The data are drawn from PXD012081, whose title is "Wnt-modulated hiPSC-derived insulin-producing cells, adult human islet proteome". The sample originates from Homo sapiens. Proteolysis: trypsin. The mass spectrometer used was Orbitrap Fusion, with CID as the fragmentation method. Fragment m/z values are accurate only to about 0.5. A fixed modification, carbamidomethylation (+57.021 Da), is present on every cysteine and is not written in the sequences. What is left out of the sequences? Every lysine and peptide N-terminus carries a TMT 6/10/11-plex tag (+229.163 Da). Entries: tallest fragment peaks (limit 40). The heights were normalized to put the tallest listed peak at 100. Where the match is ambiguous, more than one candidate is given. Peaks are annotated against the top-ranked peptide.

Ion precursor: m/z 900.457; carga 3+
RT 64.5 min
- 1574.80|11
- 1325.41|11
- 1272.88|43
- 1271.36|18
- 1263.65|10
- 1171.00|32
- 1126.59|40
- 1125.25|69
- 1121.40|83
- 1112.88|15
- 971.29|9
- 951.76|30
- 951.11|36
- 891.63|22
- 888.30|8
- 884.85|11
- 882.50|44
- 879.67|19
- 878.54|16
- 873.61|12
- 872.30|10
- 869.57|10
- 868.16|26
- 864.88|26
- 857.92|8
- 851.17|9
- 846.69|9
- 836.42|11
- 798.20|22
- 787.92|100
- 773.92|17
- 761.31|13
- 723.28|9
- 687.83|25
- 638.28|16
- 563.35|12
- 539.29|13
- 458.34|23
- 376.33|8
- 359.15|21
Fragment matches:
| m/z | ion |
|---|---|
| 761.31 | y(8) |
| 971.29 | y(10) +PL |
| 1125.25 | y(12) +PG |
| 563.35 | y(12)²⁺ |
| 1325.41 | y(14) +AE |
| 873.61 | y(17)²⁺ +YQE |
| 951.11 | y(18)²⁺ +R |
| 1121.40 | y(22)²⁺ |
| 1171.00 | y(23)²⁺ +V |
| 359.15 | b(1) +E |
| 458.34 | b(2) +V |
| 798.20 | b(6) |
| 687.83 | b(10)²⁺ |
| 723.28 | b(11)²⁺ +A |
| 1574.80 | b(12) +E |
| 787.92 | b(12)²⁺ |
| 836.42 | b(13)²⁺ +P |
Suggested sequence: EVPGADRYQEAEPGPLGSAVGSQR
Confidence: 90%
Other candidates: nothing close
Chemical formula: C112[13C]4H184N33[15N]O40
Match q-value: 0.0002
From protein: Splicing regulator ARVCF (ARVCF, O00192)
Measured neutral mass: 2698.349 Da
Stretches of unproven order: P3-D6, Y8-E10, P15-L16, G17-R24